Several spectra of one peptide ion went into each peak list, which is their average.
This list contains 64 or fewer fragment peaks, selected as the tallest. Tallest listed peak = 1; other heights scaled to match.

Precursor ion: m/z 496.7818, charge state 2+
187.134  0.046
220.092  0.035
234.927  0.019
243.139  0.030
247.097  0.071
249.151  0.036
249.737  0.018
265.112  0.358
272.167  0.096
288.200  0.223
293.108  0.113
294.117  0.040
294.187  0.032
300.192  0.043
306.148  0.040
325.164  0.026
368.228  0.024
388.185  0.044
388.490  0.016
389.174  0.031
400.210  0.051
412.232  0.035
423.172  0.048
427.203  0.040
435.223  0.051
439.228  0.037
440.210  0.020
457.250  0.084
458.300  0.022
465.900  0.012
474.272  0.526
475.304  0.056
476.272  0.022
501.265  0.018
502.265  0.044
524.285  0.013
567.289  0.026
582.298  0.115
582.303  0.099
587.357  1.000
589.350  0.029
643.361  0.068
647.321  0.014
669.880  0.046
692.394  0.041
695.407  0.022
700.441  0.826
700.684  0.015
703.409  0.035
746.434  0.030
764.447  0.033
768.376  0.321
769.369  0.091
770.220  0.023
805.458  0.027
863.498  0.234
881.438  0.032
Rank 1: EYLLWLR
Confidence: 99%
Explained intensity: 63%
Residues the ladder does not order: L6-R7
Identified fragments:
m/z 265.112: a2+
m/z 288.200: y2+
m/z 293.108: b2+
m/z 294.117: b2+ M+1
m/z 294.187: y4++
m/z 388.185: b3-H2O+
m/z 457.250: y3-NH3+
m/z 474.272: y3+
m/z 501.265: b4-H2O+
m/z 587.357: y4+
m/z 700.441: y5+
m/z 863.498: y6+

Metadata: The sample was prepared from Zea mays. Fragmentation | CID.